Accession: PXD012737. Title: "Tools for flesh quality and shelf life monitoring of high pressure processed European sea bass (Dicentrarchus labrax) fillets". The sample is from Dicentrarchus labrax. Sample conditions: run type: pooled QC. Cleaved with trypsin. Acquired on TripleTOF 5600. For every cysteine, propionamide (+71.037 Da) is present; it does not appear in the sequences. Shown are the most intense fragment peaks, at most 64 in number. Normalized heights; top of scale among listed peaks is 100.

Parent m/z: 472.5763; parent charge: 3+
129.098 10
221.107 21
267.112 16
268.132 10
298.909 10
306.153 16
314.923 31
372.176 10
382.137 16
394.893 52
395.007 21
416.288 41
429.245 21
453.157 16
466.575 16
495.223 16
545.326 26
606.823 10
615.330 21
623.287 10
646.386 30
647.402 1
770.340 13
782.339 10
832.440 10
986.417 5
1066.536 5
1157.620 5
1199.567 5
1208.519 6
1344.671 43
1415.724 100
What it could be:
1) ADEHLGFTEGVLK	confident, 99%
Formula: C63H98N16O21
Calculated monoisotopic mass: 1414.7092 Da
Share of listed intensity explained: 56%
Bonds covered: 6 of 12
Order not fixed by the main ion series: E3-G6, G10-K13
Peak assignments: 1415.724 -> prec; 1344.671 -> y12; 416.288 -> y4; 646.386 -> y6; 545.326 -> y5; 615.330 -> y11^2; 382.137 -> internal-DEH; 466.575 -> prec-18^3; 495.223 -> internal-DEHL; 770.340 -> b7; 606.823 -> y11-17^2; 623.287 -> b6; 832.440 -> y8-18